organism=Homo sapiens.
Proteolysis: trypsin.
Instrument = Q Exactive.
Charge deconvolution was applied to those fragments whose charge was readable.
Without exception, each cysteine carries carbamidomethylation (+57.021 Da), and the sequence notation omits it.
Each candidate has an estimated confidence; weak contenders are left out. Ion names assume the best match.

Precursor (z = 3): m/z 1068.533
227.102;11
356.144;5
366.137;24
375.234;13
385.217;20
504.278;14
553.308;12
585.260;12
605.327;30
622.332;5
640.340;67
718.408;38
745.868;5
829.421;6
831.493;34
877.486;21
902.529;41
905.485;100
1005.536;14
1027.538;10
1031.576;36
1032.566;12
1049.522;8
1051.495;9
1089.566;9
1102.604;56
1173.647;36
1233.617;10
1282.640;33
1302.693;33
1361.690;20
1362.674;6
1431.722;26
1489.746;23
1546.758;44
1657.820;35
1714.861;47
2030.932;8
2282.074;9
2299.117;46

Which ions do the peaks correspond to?
y3 +TVR (375.23), y4 +E (504.28), y5 +T (605.33), y6 +L (718.41), y7 +L (831.49), y8 +A (902.53), y9 +E (1031.58), y10 +A (1102.60), y11 +A (1173.65), y12 +E (1302.69), y13 +E (1431.72), y15 +PE (1657.82), y15²⁺ (829.42), y16 +G (1714.86), y22 (2299.12), y25²⁺ +PPA (1282.64), b3 +LDR (385.22), b5 +PA (553.31), b6 +S (640.34), b9 +PPA (905.49), b11 +PS (1089.57), b13 +GS (1233.62), b14 +Q (1361.69), b15 +Q (1489.75), b16 +G (1546.76), b20 (2030.93), b21²⁺ +A (1051.50), y22-NH3 (2282.07), b6-H2O (622.33), a9 (877.49), internal PE (227.10), internal PEE (356.14), internal PSGSQQ (585.26)

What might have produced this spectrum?
  LDRPASPPAPSGSQQGPEEEAAEALLTETVR | 99%